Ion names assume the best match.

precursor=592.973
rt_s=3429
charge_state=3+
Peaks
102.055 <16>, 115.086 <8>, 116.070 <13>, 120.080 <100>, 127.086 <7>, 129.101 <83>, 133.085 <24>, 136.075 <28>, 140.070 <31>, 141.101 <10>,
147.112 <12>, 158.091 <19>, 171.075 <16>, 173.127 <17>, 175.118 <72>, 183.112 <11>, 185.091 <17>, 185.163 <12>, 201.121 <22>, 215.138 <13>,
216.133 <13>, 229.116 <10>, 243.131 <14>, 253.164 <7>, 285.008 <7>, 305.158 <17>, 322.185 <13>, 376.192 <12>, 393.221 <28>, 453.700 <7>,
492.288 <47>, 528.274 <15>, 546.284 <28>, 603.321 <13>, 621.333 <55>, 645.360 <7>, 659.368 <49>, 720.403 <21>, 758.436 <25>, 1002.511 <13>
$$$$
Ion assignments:
  175.12 y1 +R
  546.28 y4 +ELE
  659.37 y5 +I
  758.44 y6 +V
  453.70 b8++
  158.09 y1-NH3
  528.27 y4-H2O
  102.06 imm. E
Possible sequences: {"[Carbamidomethyl]-TNM[Oxidation]KTGEALVIELER": 0.30, "TNM[Oxidation]K[Carbamidomethyl]TGEALVIELER": 0.05, "something else": 0.65}
Observed mass: 1775.897 Da

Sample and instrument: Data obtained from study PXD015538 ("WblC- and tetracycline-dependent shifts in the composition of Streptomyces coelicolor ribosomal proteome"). The sample was taken from Streptomyces coelicolor A3(2). Experimental condition: strain: A3(2); material: 70S ribosome fraction; genotype: wblC deletion mutant; treatment: tetracycline; dose: 0.25 µg/ml; time: 2 h. The digesting enzyme was trypsin. Run on Q Exactive, fragmented with HCD.